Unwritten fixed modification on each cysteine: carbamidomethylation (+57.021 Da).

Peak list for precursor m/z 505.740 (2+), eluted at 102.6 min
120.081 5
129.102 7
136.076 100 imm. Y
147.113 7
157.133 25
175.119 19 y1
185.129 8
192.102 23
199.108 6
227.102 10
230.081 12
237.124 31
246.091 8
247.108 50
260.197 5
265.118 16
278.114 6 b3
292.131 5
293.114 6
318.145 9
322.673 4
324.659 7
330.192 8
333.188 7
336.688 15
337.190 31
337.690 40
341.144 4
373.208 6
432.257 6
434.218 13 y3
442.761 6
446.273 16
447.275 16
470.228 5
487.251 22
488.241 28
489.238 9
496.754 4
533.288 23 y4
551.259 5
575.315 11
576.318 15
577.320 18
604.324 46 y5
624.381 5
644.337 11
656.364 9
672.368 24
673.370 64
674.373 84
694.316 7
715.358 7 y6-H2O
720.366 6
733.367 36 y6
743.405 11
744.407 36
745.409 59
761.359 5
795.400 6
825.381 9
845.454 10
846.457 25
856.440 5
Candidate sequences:
1) GGYEAVQMR (confidence 0.99)
Formula: C42H67N13O14S
Theoretical neutral mass: 1009.4651 Da
Explained intensity: 22%
Bonds covered: 5 of 8
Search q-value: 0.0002
Protein match: HTH-type transcriptional repressor KstR (kstR, P96856)
Residues: 53-61
Order taken from the database: G1-Y3, Q7-M8
Likely also present: YTAPEISAR/2 at m/z 504.26, with 265.118 b2, 333.188 y3, 446.273 y4, 575.315 y5, 672.368 y6, 743.405 y7

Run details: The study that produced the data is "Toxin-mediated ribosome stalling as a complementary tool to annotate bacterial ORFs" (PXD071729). Derived from Mycobacterium tuberculosis H37Rv. Cleaved with trypsin. What were the spectra measured on? Orbitrap Eclipse.